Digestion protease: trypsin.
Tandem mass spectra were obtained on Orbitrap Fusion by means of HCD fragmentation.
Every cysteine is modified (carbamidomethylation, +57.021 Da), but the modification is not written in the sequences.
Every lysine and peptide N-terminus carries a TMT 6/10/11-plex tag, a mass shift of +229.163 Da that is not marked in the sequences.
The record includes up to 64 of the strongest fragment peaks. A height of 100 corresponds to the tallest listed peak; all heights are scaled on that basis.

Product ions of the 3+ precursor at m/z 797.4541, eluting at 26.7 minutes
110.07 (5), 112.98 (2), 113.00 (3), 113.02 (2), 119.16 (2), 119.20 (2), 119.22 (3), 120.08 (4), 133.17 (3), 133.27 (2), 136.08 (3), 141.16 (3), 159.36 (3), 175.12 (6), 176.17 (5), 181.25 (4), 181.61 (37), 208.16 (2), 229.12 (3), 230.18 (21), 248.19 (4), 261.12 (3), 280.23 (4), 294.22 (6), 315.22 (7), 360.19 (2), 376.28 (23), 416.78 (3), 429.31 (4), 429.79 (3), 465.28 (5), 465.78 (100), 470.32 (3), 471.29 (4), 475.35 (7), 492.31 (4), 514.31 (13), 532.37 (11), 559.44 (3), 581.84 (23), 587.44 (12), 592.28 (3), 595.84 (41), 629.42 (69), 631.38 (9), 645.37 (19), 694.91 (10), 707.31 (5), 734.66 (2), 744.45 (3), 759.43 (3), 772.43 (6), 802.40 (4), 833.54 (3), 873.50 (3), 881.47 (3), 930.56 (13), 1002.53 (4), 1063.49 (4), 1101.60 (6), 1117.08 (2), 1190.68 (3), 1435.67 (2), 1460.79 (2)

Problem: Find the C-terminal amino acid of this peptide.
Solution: It is lysine (K).

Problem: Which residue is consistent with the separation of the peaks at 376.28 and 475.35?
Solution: Gap of 99.07 observed, consistent with residue mass 99.07 for valine (V).

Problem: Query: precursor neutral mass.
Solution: With 1.00728 as the proton mass, (m/z − 1.00728) × 3 = 2389.340 Da.

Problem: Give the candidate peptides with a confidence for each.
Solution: {"KPMDPYVVEEDPGVK": "secure, 99%"}

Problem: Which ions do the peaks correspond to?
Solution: {"465.78": "b4^2", "629.42": "y4", "595.84": "b6^2", "376.28": "y1", "645.37": "b7^2", "514.31": "b5^2", "930.56": "b4", "587.44": "b1", "532.37": "y3", "694.91": "b8^2", "475.35": "y2", "315.22": "y4^2", "294.22": "b1^2", "1101.60": "y8", "1002.53": "y7", "873.50": "y6", "881.47": "b11^2", "759.43": "b9^2", "1190.68": "b6", "136.08": "Y immonium", "744.45": "y5", "559.44": "a1", "1460.79": "y11"}

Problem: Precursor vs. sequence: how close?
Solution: Expected m/z 797.4463; deviation +9.7 ppm.

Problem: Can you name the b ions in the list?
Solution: b1, b4, b5, b6, b7, b8, b9 and b11.

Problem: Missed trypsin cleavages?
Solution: None present.